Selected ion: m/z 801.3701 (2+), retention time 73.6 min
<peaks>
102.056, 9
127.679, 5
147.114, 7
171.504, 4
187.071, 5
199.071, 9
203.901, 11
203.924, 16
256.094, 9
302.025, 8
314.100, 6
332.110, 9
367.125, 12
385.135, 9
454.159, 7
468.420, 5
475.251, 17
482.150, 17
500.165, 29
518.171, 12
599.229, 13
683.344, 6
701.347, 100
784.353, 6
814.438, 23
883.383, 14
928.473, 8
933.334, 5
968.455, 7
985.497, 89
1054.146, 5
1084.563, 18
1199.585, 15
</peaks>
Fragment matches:
mz,ion
147.114,y(1)
475.251,y(4)
701.347,y(6)
814.438,y(7)
928.473,y(8)
985.497,y(9)
1084.563,y(10)
1199.585,y(11)
187.071,b(2)
518.171,b(5)
683.344,y(6)-H2O
968.455,y(9)-NH3
256.094,b(3)-H2O
385.135,b(4)-H2O
500.165,b(5)-H2O
599.229,b(6)-H2O
883.383,b(9)-H2O
102.056,a(1)
314.100,int SED-H2O
332.110,int SED
Assignment: EGSEDVGNLPEAQEK
Confidence: confident, 99%
Modified residues: none | Elemental formula: C65H104N18O29 | Share of listed intensity explained: 79% | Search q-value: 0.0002 | Source protein: SH3 domain-binding glutamic acid-rich protein (SH3BGR, P55822) | Taxon: Homo sapiens | Neutral mass: 1600.726 Da | Residues the ladder does not order: E1-G2, S3-E4, P10-E11, A12-E14

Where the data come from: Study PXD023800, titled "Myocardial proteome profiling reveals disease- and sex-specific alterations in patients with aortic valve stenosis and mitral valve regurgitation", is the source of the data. The sample under study is from Homo sapiens. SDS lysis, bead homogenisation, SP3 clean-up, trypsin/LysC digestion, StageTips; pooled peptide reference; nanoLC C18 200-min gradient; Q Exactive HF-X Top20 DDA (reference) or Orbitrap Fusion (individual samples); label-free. Sample conditions: run type: pooled QC; method: Q Exactive HF-X, label-free data-dependent acquisition, unfractionated. Protein cleavage by trypsin. These are HCD spectra.